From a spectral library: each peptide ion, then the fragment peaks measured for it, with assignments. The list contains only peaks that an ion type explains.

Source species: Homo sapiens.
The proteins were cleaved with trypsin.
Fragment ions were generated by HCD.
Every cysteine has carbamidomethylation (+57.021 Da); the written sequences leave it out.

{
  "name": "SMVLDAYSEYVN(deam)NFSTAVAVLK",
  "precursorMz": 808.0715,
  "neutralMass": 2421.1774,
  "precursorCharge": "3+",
  "masses": [171.113,191.085,219.080,230.077,242.150,260.196,318.147,359.266,380.145,430.304,529.372,546.258,599.285,600.409,617.296,632.350,701.456,788.489,935.555,978.423,996.434,1044.021,1049.601,1141.493,1146.615,1147.602,1164.625,1245.681,1263.694],
  "heights": [8,50,76,29,8,12,59,9,27,25,9,8,19,22,10,8,34,64,56,12,22,7,21,9,11,10,100,10,28],
  "ion": ["internal AV","a2","b2","internal N(deam)N","internal AVA","y2","b3","y3","internal YSE","y4","y5","b5","b6-H2O","y6","b6","y12++","y7","y8","y9","b9-H2O","b9","y19-H2O++","y10","b10-H2O","y11-H2O","y11-NH3","y11","y12-H2O","y12"]
}
Probability: 0.98

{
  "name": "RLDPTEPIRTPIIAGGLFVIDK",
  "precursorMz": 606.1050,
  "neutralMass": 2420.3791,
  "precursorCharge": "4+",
  "masses": [101.072,102.056,120.081,129.067,129.103,130.087,143.119,147.113,157.134,171.114,185.129,185.165,213.160,219.150,228.135,233.165,247.146,261.160,262.141,283.158,347.679,375.228,385.220,474.292,565.310,583.322,590.329,621.362,678.427,695.397,712.364,751.939,787.461,791.473,815.965,844.481,848.489,855.520,901.023,919.528],
  "heights": [7,16,36,6,10,8,7,17,10,5,10,49,41,5,5,5,6,4,19,7,5,14,43,14,10,5,12,23,4,100,10,44,6,7,5,18,35,10,5,22],
  "ion": ["internal AG-CO","immonium E","immonium F","internal AG","y1-H2O","y1-NH3","internal GL-CO","y1","internal IA-CO","internal GL","internal IA","internal VI-CO","internal VI","internal FV-CO","internal GGL","internal LF-CO","internal FV","internal LF","y2","b5-H2O++","b6-H2O++","y3","b3","y4","b5-H2O","b5","b10++","y5","internal PIRTPI","b12++","b6","b13++","b14++","y7","b15++","b16++","y8","y16++","b17++","y9"]
}
Probability: 0.99

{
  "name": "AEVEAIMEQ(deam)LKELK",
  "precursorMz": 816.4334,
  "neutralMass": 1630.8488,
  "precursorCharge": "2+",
  "masses": [102.055,129.102,130.087,147.113,173.092,185.129,201.087,201.123,229.118,243.133,260.196,300.155,371.230,429.197,500.235,517.337,613.321,630.422,666.859,716.394,888.501,1019.542,1132.636,1203.659,1332.713,1431.780],
  "heights": [16,100,21,43,29,12,92,17,32,6,23,56,10,21,33,13,14,9,8,13,22,56,25,27,25,11],
  "ion": ["immonium E","y1-H2O","y1-NH3","y1","a2","internal AI","b2","internal EV-CO","internal EV","internal Q(deam)L","y2","b3","y3-H2O","b4","b5","y4","b6","y5","y11++","y12++","y7","y8","y9","y10","y11","y12"]
}
Probability: 0.99

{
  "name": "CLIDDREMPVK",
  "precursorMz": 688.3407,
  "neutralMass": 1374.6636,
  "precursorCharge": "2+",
  "masses": [104.054,129.103,130.087,133.043,147.113,169.134,197.129,229.101,246.128,246.181,274.122,343.235,387.206,451.706,474.275,502.233,517.227,565.754,608.324,679.330,679.833,759.420,874.440,902.406,972.446,989.473,1005.447,1033.445,1085.537,1102.557,1201.569,1229.565],
  "heights": [9,35,37,15,79,15,13,6,100,6,42,39,8,12,9,5,11,5,6,7,19,9,16,15,7,22,12,50,6,35,13,27],
  "ion": ["immonium M","y1-H2O","y1-NH3","a1","y1","internal PV-CO","internal PV","internal MP","a2","y2","b2","y3","b3","b7++","y4","b4","b8++","b9++","y10++","precursor-H2O++","precursor-NH3++","y6","y7","b7","y8-NH3","y8","a8","b8","y9-NH3","y9","a10","b10"]
}
Probability: 0.99